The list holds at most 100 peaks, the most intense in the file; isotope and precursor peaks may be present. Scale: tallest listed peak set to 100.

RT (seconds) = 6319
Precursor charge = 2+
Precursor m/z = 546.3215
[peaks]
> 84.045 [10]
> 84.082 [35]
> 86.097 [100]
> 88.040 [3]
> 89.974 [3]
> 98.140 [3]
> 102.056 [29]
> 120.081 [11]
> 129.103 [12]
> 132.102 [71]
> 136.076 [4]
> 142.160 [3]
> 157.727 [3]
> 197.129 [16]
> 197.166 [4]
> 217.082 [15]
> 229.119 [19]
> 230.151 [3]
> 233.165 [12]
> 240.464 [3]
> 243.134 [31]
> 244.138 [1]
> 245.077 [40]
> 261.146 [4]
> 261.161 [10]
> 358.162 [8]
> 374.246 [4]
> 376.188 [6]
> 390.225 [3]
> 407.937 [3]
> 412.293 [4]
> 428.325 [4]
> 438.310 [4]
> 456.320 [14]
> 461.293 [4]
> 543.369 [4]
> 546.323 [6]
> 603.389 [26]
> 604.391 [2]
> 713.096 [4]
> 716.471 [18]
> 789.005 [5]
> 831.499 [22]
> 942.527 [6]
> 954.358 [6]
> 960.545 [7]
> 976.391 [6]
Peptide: KTILFIDEI [firm]
Modified residues: none | Elemental formula: C52H86N10O15 | Theoretical neutral mass: 1090.6274 Da | Precursor error: +0.9 ppm | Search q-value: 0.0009 | Protein: ATPase WRNIP1 (WRNIP1, Q96S55) | Residues: 322-330 | Organism: Homo sapiens
Peak assignments: y1 = 132.102 | y2 = 261.146 | b2 = 230.151 | b4 = 456.320 | b5 = 603.389 | b6 = 716.471 | b7 = 831.499 | b8 = 960.545 | y2-H2O = 243.134 | y3-H2O = 358.162 | b4-H2O = 438.310 | b8-H2O = 942.527 | a4 = 428.325 | precursor 2+ = 546.323 | int. DE-CO = 217.082 | int. ID = 229.119 | int. LF-CO = 233.165 | int. DE = 245.077 | int. LF = 261.161 | int. ILF = 374.246 | int. FID = 376.188 | immonium E-H2O = 84.045 | immonium K-NH3 = 84.082 | immonium L/I = 86.097 | immonium D = 88.040 | immonium E = 102.056 | immonium F = 120.081 | y2-H2O isotope = 244.138 | b5 isotope = 604.391

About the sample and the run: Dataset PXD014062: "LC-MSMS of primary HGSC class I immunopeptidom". This sample is of Homo sapiens origin. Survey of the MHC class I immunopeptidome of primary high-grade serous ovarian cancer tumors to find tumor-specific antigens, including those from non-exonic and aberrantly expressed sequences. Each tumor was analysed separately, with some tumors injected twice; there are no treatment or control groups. There was no protease digestion in this experiment. Spectrometer: Q Exactive HF.